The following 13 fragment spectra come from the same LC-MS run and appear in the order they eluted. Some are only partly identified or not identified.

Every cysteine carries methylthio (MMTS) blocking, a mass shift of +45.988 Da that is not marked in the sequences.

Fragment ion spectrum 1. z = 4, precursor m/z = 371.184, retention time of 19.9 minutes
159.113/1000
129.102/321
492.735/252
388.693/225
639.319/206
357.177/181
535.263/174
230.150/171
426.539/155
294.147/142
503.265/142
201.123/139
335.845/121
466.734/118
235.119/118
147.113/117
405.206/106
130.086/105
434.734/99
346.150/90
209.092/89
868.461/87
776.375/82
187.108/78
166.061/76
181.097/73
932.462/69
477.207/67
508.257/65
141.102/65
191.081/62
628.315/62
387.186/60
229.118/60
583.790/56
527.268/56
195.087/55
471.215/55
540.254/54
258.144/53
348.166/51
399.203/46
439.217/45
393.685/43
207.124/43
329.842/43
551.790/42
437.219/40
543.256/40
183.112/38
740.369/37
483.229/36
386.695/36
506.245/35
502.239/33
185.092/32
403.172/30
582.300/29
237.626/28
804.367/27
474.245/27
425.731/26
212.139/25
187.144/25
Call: SVEPHGVNRPDM(ox)K
Match confidence: firm, 99%
Not ruled out: none close
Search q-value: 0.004
Termini: one end was not made by the enzyme
Peak assignments: 129.10 is y1-H2O | 130.09 is y1-NH3 | 147.11 is y1 | 159.11 is a2 | 187.11 is b2 | 195.09 is HG internal | 201.12 is VE-CO internal | 207.12 is PH-CO internal | 229.12 is VE internal | 230.15 is y2-CH4SO | 235.12 is PH internal | 294.15 is y2 | 357.18 is y9+++ | 388.69 is y6++ | 434.73 is y8-CH4SO++ | 466.73 is y8++ | 483.23 is NRPD internal | 503.27 is y9-CH4SO++ | 535.26 is y9++ | 551.79 is y10-CH4SO++ | 583.79 is y10++ | 776.38 is y6 | 868.46 is y8-CH4SO | 932.46 is y8

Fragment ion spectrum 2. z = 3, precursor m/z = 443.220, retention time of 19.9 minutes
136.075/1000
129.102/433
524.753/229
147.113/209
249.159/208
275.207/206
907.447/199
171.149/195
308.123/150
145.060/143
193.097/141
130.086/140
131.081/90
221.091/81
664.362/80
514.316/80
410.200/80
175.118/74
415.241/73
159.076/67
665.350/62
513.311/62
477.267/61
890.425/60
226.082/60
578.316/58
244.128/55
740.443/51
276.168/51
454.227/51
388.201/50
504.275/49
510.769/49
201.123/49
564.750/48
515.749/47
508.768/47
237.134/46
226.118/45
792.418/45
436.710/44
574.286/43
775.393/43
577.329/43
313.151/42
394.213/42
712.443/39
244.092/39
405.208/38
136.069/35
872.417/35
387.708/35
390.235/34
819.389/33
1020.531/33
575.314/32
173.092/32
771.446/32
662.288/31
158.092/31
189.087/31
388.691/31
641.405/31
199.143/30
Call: SGYINQSTSN(deam)KK
Match confidence: good, 95%
Not ruled out: none close
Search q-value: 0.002
Source protein: Small ribosomal subunit protein uS4c (rps4, P06358)
Peak assignments: 129.10 is y1-H2O | 130.09 is y1-NH3 | 136.08 is imm Y | 145.06 is b2 | 147.11 is y1 | 189.09 is ST internal | 193.10 is GY-CO internal | 221.09 is GY internal | 244.13 is N(deam)K internal | 275.21 is y2 | 308.12 is b3 | 388.20 is y7-H2O++ | 388.69 is y7-NH3++ | 390.24 is y3 | 454.23 is y8++ | 477.27 is y4 | 510.77 is y9++ | 578.32 is y5 | 665.35 is y6 | 775.39 is y7-H2O | 890.43 is y8-NH3 | 907.45 is y8 | 1020.53 is y9

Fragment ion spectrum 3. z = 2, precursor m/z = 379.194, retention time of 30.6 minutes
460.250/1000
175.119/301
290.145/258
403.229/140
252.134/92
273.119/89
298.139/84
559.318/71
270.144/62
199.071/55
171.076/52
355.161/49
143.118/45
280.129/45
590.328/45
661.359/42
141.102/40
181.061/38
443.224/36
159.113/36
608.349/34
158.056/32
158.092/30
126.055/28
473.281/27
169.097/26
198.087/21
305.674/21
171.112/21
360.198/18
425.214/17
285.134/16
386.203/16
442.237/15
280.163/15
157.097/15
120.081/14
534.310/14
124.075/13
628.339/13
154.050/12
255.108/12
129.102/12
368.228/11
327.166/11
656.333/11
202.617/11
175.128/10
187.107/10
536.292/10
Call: ES(-h2o)VGLDR
Match confidence: fair, 75%
Not ruled out: E(-h2o)SVGLDR - speculative, 15%
Positional isomers that this scan does not fully resolve.
Peak assignments (first sequence): 129.10 is VG-CO internal | 141.10 is S(-h2o)V-CO internal | 143.12 is GL-CO internal | 157.10 is VG internal | 158.09 is y1-NH3 | 169.10 is S(-h2o)V internal | 171.08 is a2 | 171.11 is GL internal | 175.12 is y1 | 181.06 is b2-H2O | 199.07 is b2 | 270.14 is a3 | 273.12 is y2-NH3 | 280.13 is b3-H2O | 280.16 is y5++ | 290.15 is y2 | 298.14 is b3 | 327.17 is a4 | 355.16 is b4 | 386.20 is y3-NH3 | 403.23 is y3 | 442.24 is y4-H2O | 443.22 is y4-NH3 | 460.25 is y4 | 559.32 is y5 | 628.34 is y6

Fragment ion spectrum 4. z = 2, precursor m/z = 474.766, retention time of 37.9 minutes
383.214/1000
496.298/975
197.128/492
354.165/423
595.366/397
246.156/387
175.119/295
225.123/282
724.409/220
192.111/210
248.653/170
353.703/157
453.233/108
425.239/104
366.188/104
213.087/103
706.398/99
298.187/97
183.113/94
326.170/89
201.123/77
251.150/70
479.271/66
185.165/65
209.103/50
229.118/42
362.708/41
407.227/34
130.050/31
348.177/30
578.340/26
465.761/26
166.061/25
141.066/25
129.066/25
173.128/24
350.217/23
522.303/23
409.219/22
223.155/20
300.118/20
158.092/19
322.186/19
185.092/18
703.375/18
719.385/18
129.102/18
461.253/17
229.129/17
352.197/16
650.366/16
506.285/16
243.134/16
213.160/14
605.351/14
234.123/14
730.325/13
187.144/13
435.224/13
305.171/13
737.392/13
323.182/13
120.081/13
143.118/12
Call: E(-h2o)LEVIHAR
Match confidence: fair, 65%
Not ruled out: ELE(-h2o)VIHAR - speculative, 20%
Positional isomers that this scan does not fully resolve.
Peak assignments (first sequence): 158.09 is y1-NH3 | 175.12 is y1 | 185.17 is VI-CO internal | 197.13 is a2 | 201.12 is EV-CO internal | 209.10 is HA internal | 213.16 is VI internal | 223.16 is IH-CO internal | 225.12 is b2 | 229.12 is EV internal | 229.13 is y2-NH3 | 243.13 is LE internal | 246.16 is y2 | 248.65 is y4++ | 251.15 is IH internal | 298.19 is y5++ | 322.19 is IHA internal | 326.17 is a3 | 350.22 is VIH internal | 353.70 is y6-H2O++ | 354.17 is b3 | 362.71 is y6++ | 366.19 is y3-NH3 | 383.21 is y3 | 425.24 is a4 | 435.22 is b4-H2O | 453.23 is b4 | 465.76 is p-H2O++ | 479.27 is y4-NH3 | 496.30 is y4 | 578.34 is y5-NH3 | 595.37 is y5 | 703.38 is b6 | 706.40 is y6-H2O | 724.41 is y6

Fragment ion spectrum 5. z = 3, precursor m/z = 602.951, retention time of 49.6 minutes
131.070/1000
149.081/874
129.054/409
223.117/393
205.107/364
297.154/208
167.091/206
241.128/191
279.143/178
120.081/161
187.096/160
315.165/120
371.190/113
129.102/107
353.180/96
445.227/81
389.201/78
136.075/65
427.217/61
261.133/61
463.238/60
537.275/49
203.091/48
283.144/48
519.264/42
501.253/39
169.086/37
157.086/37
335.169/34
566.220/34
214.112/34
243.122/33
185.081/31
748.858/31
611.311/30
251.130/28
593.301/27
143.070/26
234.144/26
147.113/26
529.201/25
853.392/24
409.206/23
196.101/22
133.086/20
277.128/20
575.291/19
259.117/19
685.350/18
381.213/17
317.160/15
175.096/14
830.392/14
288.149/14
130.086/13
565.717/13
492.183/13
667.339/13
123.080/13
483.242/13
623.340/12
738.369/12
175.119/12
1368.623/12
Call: FYKEEEKN(deam)DLEFSK
Match confidence: good, 90%
Not ruled out: none close
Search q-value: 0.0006
Source protein: Phosphoglycerate kinase (AXG93_1543s1030, A0A176VXE6)
Peak assignments: 120.08 is imm F | 129.10 is y1-H2O | 130.09 is y1-NH3 | 136.08 is imm Y | 147.11 is y1 | 234.14 is y2 | 283.14 is a2 | 381.21 is y3 | 623.34 is y5 | 738.37 is y6 | 748.86 is y12++ | 830.39 is y13++ | 853.39 is y7 | 1368.62 is y11

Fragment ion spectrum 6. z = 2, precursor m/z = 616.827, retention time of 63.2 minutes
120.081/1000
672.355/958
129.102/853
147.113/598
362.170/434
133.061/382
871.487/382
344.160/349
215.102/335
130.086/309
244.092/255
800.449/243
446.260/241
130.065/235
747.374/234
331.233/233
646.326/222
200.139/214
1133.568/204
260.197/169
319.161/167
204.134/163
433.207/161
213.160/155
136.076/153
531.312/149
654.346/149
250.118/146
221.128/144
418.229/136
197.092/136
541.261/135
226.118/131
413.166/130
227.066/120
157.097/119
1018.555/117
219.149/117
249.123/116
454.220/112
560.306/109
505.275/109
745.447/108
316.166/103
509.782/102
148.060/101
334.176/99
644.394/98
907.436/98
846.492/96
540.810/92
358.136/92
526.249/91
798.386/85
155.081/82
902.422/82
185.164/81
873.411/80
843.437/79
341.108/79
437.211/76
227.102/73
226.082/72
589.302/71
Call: VGDDTTLLVDGK
Match confidence: good, 90%
Not ruled out: none close
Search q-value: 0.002
Source protein: Glyceraldehyde-3-phosphate dehydrogenase (AXG93_812s1060, A0A176VZ06)
Peak assignments: 129.10 is a2 | 130.09 is y1-NH3 | 147.11 is y1 | 157.10 is b2 | 204.13 is y2 | 319.16 is y3 | 418.23 is y4 | 531.31 is y5 | 644.39 is y6 | 745.45 is y7 | 846.49 is y8 | 1133.57 is y11

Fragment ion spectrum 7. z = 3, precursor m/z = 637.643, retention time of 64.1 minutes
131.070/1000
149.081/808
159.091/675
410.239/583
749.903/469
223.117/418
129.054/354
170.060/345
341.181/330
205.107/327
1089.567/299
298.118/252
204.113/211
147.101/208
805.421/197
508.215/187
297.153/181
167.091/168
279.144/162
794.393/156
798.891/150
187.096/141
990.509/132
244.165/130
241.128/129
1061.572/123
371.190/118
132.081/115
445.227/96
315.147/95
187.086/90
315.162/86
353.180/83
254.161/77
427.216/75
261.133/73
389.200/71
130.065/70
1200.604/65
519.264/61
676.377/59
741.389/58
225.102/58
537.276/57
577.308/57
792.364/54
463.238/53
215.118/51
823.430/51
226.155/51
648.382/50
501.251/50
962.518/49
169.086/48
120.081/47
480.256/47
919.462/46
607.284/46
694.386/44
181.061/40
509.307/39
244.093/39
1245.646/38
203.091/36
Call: WQPRPEPVENAVPS(ph)PK
Match confidence: firm, 98%
Not ruled out: none close
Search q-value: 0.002
Peak assignments: 159.09 is imm W | 226.16 is y2-H2O | 244.17 is y2 | 298.12 is b2-NH3 | 315.15 is b2 | 410.24 is y4-H3PO4 | 480.26 is PRPE internal | 508.22 is y4 | 509.31 is y5-H3PO4 | 577.31 is PRPEP internal | 607.28 is y5 | 676.38 is PRPEPV internal | 694.39 is y7-H3PO4 | 749.90 is y14-H3PO4++ | 792.36 is y7 | 794.39 is b6 | 798.89 is y14++ | 823.43 is y8-H3PO4 | 962.52 is a8 | 990.51 is b8 | 1245.65 is y12-H3PO4

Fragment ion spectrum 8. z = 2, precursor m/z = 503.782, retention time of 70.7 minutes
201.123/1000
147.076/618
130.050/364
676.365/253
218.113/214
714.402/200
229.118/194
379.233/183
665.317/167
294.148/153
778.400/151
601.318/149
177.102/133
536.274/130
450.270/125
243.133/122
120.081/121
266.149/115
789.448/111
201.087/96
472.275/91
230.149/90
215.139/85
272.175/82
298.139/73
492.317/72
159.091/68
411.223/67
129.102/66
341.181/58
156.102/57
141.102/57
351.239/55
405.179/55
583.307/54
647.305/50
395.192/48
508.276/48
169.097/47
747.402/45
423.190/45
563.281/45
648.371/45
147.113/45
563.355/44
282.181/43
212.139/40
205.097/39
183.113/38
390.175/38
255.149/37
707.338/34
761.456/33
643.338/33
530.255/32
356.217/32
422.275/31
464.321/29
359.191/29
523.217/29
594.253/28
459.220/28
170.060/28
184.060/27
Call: IPAEPPALAQ
Match confidence: firm, 99%
Not ruled out: none close
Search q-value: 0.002
Source protein: LysM domain-containing protein (AXG93_4448s1050, A0A176VD03)
Termini: one end was not made by the enzyme
Peak assignments: 130.05 is y1-NH3 | 147.08 is y1 | 201.09 is y2-NH3 | 218.11 is y2 | 266.15 is PPA internal | 282.18 is b3 | 298.14 is PAE internal | 379.23 is PPAL internal | 395.19 is PAEP internal | 411.22 is b4 | 450.27 is PPALA internal | 508.28 is b5 | 563.28 is PAEPPA internal | 648.37 is a7 | 676.37 is b7 | 761.46 is a8 | 789.45 is b8

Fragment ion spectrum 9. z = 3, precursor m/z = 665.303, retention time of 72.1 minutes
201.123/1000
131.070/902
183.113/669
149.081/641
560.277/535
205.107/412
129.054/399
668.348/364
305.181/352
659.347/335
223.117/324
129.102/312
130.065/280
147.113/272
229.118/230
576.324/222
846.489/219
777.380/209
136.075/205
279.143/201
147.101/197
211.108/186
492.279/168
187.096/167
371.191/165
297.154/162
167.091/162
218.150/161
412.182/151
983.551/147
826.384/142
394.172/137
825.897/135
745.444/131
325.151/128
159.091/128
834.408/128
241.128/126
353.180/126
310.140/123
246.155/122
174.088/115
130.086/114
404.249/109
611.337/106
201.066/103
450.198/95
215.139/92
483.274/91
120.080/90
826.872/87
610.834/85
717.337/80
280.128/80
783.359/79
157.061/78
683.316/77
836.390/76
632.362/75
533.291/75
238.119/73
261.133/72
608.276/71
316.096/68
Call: EVNSMDS(ph)PAHTIVEVSAK
Match confidence: firm, 99%
Not ruled out: none close
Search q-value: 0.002
Peak assignments: 129.10 is y1-H2O | 130.09 is y1-NH3 | 147.11 is y1 | 201.12 is a2 | 211.11 is b2-H2O | 218.15 is y2 | 229.12 is b2 | 305.18 is y3 | 325.15 is b3-H2O | 404.25 is y4 | 412.18 is b4-H2O | 483.27 is y9-H2O++ | 492.28 is y9++ | 533.29 is y5 | 576.32 is y11++ | 610.83 is y12-H3PO4++ | 611.34 is y12-H3PO4++ isotope | 632.36 is y6 | 668.35 is y13-H3PO4++ | 717.34 is y13++ | 745.44 is y7 | 777.38 is y15-H3PO4++ | 834.41 is y16-H3PO4++ | 846.49 is y8 | 983.55 is y9

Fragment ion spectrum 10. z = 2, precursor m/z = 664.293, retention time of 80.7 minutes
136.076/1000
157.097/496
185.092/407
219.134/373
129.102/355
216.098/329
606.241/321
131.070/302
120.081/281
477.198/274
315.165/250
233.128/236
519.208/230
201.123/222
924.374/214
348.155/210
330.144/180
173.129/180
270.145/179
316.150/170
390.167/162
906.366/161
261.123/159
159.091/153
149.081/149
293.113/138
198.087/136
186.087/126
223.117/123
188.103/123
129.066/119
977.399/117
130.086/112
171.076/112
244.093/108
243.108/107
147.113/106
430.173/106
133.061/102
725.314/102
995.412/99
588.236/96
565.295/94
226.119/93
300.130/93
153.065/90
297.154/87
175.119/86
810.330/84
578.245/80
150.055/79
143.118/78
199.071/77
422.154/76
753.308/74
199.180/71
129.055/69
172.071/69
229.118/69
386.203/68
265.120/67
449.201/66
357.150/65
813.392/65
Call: SPYEEFGGGANTV
Match confidence: firm, 99%
Not ruled out: none close
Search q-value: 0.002
Source protein: Uncharacterized protein (AXG93_3102s1480, A0A176W9S1)
Termini: one end was not made by the enzyme
Peak assignments: 120.08 is imm F | 129.07 is GA internal | 136.08 is imm Y | 157.10 is a2 | 172.07 is GGG internal | 185.09 is b2 | 186.09 is AN internal | 188.10 is NT-CO internal | 198.09 is NT-H2O internal | 201.12 is y2-H2O | 216.10 is NT internal | 219.13 is y2 | 233.13 is PY-CO internal | 243.11 is GAN internal | 261.12 is PY internal | 265.12 is YE-CO internal | 293.11 is YE internal | 300.13 is GGAN internal | 315.17 is y3-H2O | 316.15 is y3-NH3 | 330.14 is b3-H2O | 348.16 is b3 | 386.20 is y4-H2O | 390.17 is PYE internal | 422.15 is YEE internal | 449.20 is a4 | 477.20 is b4 | 519.21 is PYEE internal | 578.25 is a5 | 588.24 is b5-H2O | 606.24 is b5 | 725.31 is a6 | 753.31 is b6 | 810.33 is b7 | 906.37 is b9-H2O | 924.37 is b9 | 977.40 is b10-H2O | 995.41 is b10

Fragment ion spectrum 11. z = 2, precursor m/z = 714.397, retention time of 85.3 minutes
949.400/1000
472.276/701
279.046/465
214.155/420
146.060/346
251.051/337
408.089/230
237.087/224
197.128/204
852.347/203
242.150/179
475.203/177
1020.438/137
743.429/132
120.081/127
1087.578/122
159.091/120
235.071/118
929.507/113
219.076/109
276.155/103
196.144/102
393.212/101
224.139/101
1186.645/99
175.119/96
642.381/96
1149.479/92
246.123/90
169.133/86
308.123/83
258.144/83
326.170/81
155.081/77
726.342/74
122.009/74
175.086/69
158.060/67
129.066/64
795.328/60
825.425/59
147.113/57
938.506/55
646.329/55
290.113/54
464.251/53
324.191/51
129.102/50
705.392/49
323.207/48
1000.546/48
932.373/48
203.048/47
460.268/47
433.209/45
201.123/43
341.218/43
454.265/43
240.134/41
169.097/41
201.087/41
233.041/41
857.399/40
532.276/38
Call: QIVSAWTGIPVEK
Match confidence: firm, 99%
Not ruled out: none close
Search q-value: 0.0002
Termini: one end was not made by the enzyme
Peak assignments: 129.10 is y1-H2O | 147.11 is y1 | 159.09 is imm W | 214.16 is a2 | 224.14 is b2-H2O | 242.15 is b2 | 258.14 is y2-H2O | 276.16 is y2 | 323.21 is b3-H2O | 324.19 is b3-NH3 | 326.17 is PVE internal | 341.22 is b3 | 454.27 is y4-H2O | 472.28 is y4 | 642.38 is y6 | 705.39 is p-H2O++ | 743.43 is y7 | 825.43 is b8-H2O | 929.51 is y8 | 938.51 is b9-H2O | 1000.55 is y9 | 1087.58 is y10 | 1186.65 is y11

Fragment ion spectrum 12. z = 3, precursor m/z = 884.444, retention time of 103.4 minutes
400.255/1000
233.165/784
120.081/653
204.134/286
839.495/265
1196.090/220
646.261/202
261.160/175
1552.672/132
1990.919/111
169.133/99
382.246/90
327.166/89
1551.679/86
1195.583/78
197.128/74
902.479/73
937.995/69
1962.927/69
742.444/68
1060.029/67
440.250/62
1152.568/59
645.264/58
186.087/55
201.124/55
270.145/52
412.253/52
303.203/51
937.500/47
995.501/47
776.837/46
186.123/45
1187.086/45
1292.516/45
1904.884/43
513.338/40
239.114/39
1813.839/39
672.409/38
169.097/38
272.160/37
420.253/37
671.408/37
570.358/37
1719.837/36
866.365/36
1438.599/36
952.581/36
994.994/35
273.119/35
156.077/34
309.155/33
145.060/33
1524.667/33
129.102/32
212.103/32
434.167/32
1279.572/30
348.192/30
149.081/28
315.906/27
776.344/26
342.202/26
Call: FISGQEDAGNN(deam)RFDFLPATGIPVGK
Match confidence: tentative, 55%
Not ruled out: FISGQEDAGN(deam)NRFDFLPATGIPVGK - tentative, 40%
Positional isomers that this scan does not fully resolve.
Source protein: Remorin C-terminal domain-containing protein (MARPO_0109s0057, A0A2R6WCS5)
Peak assignments (first sequence): 120.08 is imm F | 129.10 is y1-H2O | 145.06 is SG internal | 169.10 is PA internal | 169.13 is PV-CO internal | 186.09 is GQ internal | 186.12 is y2-H2O | 197.13 is PV internal | 201.12 is IS internal | 204.13 is y2 | 233.17 is a2 | 261.16 is b2 | 270.15 is PAT internal | 272.16 is TGI internal | 273.12 is SGQ internal | 303.20 is y3 | 327.17 is PATG internal | 348.19 is b3 | 382.25 is y4-H2O | 400.26 is y4 | 420.25 is y9++ | 440.25 is PATGI internal | 513.34 is y5 | 570.36 is y6 | 671.41 is y7 | 742.44 is y8 | 776.84 is b14++ | 839.50 is y9 | 902.48 is y17++ | 938.00 is y18++ | 952.58 is y10 | 995.50 is y19++ | 1060.03 is y20++ | 1152.57 is y22++ | 1187.09 is y23-H2O++ | 1196.09 is y23++ | 1524.67 is a14 | 1552.67 is b14

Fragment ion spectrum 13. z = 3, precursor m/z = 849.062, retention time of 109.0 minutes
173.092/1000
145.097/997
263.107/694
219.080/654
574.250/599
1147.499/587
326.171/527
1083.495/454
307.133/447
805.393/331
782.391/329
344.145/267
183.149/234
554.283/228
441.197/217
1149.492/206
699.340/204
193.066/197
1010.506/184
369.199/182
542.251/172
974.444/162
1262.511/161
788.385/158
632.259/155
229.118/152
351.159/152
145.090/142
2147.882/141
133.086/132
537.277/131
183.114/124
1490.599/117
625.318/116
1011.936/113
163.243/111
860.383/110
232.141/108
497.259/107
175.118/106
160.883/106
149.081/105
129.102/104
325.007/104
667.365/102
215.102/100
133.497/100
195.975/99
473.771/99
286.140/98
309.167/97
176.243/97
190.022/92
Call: TAVDPLDLDLDLDPM(ox)DYQQHGR with an M+2 precursor
Match confidence: good, 85%
Not ruled out: none close
Source protein: MINDY deubiquitinase domain-containing protein (MARPO_0108s0010, A0A2R6WCS7)
Peak assignments: 145.10 is a2 | 173.09 is b2 | 175.12 is y1 | 232.14 is y2 | 286.14 is AVD internal | 326.17 is DPL internal | 344.15 is DLD internal | 369.20 is y3 | 441.20 is DPLD internal | 497.26 is y4 | 542.25 is y9-CH4SO++ | 554.28 is PLDLD internal | 574.25 is y9++ | 625.32 is y5 | 667.37 is PLDLDL internal | 788.39 is y6 | 1083.50 is y9-CH4SO | 1147.50 is y9 | 1262.51 is y10

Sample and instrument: The origin of the sample is Marchantia polymorpha. The protease here was trypsin. How were the spectra acquired? On Orbitrap Exploris 480, using HCD.